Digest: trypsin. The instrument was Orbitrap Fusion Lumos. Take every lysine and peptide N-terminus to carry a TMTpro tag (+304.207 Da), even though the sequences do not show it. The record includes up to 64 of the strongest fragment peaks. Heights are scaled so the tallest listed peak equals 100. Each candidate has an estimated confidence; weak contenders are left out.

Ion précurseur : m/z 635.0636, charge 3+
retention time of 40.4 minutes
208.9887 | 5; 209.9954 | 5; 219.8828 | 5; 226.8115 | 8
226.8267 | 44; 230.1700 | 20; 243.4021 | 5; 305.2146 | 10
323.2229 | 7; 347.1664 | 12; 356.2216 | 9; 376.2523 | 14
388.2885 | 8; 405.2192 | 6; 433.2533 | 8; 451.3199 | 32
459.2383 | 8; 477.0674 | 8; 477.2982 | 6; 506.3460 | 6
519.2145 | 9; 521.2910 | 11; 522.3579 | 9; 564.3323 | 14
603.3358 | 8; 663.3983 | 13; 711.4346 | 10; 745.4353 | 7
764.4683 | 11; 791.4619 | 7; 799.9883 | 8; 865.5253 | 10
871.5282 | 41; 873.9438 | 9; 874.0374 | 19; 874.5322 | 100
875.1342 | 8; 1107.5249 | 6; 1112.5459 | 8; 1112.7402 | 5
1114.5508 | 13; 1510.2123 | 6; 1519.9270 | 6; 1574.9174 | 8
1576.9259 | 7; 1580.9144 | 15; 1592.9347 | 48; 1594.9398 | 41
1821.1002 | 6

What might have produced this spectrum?
ATSVQTGKAK, 99%

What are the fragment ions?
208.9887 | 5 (?); 209.9954 | 5 (?); 219.8828 | 5 (?); 226.8115 | 8 (?)
226.8267 | 44 (?); 230.1700 | 20 (?); 243.4021 | 5 (?); 305.2146 | 10 (whole tag)
323.2229 | 7 (?); 347.1664 | 12 (?); 356.2216 | 9 (?); 376.2523 | 14 (b1)
388.2885 | 8 (?); 405.2192 | 6 (?); 433.2533 | 8 (?); 451.3199 | 32 (y1)
459.2383 | 8 (?); 477.0674 | 8 (?); 477.2982 | 6 (b2); 506.3460 | 6 (y4++)
519.2145 | 9 (?); 521.2910 | 11 (?); 522.3579 | 9 (y2); 564.3323 | 14 (b3)
603.3358 | 8 (?); 663.3983 | 13 (b4); 711.4346 | 10 (?); 745.4353 | 7 (?)
764.4683 | 11 (y9++); 791.4619 | 7 (b5); 799.9883 | 8 (?); 865.5253 | 10 (?)
871.5282 | 41 (?); 873.9438 | 9 (?); 874.0374 | 19 (?); 874.5322 | 100 (?)
875.1342 | 8 (?); 1107.5249 | 6 (?); 1112.5459 | 8 (?); 1112.7402 | 5 (y5)
1114.5508 | 13 (?); 1510.2123 | 6 (?); 1519.9270 | 6 (?); 1574.9174 | 8 (?)
1576.9259 | 7 (?); 1580.9144 | 15 (?); 1592.9347 | 48 (?); 1594.9398 | 41 (?)
1821.1002 | 6 (?)